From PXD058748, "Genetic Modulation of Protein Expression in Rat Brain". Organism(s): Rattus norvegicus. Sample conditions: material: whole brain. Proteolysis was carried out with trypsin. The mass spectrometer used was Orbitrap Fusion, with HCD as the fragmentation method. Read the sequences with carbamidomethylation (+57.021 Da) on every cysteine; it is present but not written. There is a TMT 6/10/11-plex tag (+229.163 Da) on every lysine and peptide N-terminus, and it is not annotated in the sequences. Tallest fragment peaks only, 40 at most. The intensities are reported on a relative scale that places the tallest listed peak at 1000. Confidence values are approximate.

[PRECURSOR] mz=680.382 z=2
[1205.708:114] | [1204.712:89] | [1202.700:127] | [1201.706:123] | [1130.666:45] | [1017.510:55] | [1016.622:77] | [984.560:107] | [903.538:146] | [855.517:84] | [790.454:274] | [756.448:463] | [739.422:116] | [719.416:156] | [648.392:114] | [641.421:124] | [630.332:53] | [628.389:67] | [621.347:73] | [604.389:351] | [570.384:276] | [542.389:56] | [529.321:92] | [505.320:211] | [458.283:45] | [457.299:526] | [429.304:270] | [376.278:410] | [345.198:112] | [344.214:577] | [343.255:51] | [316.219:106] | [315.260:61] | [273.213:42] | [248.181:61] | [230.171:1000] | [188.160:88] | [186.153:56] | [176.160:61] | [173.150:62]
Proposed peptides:
1) IYDSFEK [90%]
Modified residues: only the fixed ones
Calculated mass: 1358.7488 Da
Cleavages seen: 4 of 6
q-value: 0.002
Source protein: RNA helicase (Rig1, A0A8I6GKW7)
Organism: Rattus norvegicus
Observed mass: 1358.749 Da
Residues the ladder does not order: Y2-D3, S4-F5
Peaks accounted for: 230.171: tag ion | 315.260: a1 | 343.255: b1 | 376.278: y1 | 505.320: y2 | 621.347: b3 | 739.422: y4 | 1017.510: y6